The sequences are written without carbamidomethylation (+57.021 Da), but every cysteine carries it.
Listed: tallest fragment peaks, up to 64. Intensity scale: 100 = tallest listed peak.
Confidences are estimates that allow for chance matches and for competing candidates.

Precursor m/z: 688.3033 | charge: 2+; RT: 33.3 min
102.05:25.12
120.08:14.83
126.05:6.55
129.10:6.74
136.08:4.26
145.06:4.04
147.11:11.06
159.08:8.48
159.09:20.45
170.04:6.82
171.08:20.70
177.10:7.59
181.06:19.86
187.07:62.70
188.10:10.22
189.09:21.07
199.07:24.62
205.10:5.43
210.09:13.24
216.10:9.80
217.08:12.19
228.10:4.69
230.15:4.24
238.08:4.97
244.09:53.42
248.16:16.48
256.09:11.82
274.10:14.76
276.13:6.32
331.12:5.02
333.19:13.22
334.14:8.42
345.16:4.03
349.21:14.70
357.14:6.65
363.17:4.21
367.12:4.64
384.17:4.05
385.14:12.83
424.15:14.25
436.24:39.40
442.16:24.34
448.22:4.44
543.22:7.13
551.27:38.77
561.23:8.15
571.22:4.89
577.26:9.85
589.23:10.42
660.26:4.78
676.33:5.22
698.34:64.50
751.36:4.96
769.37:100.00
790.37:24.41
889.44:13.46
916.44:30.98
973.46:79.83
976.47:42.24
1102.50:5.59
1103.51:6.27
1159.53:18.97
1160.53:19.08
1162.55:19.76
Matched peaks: {"y1": 147.11, "y2": 248.16, "y3": 349.21, "y4": 436.24, "y5": 551.27, "y6": 698.34, "y7": 769.37, "y8": 916.44, "y9": 973.46, "y10": 1102.50, "y11": 1159.53, "b2": 217.08, "b3": 274.10, "y1-H2O": 129.10, "y2-H2O": 230.15, "y7-H2O": 751.36, "b2-H2O": 199.07, "b3-H2O": 256.09, "b4-H2O": 385.14, "b5-H2O": 442.16, "b6-H2O": 589.23, "b7-H2O": 660.26, "a1": 102.05, "a2": 189.09, "int SG": 145.06, "int GE-CO": 159.08, "int GF-CO": 177.10, "int GE": 187.07, "int GF": 205.10, "int GEG": 244.09, "int GFA": 276.13, "int SGEG": 331.12, "int EGF": 334.14, "imm(F)": 120.08, "y10 isotope": 1103.51, "y11 isotope": 1160.53}
Peptide: ESGEGFAFDSTTK
How sure: secure, 99%
Molecular formula: C59H86N14O24
Theoretical neutral mass: 1374.5939 Da
Precursor mass error: -1.4 ppm
Matched intensity: 72%
Cleavages seen: 11 of 12
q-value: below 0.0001

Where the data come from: Organism of origin: Prevotella intermedia ATCC 25611 = DSM 20706. The sample: strain: ATCC 25611. Cleavage enzyme: trypsin. Spectrometer: Orbitrap Fusion Lumos.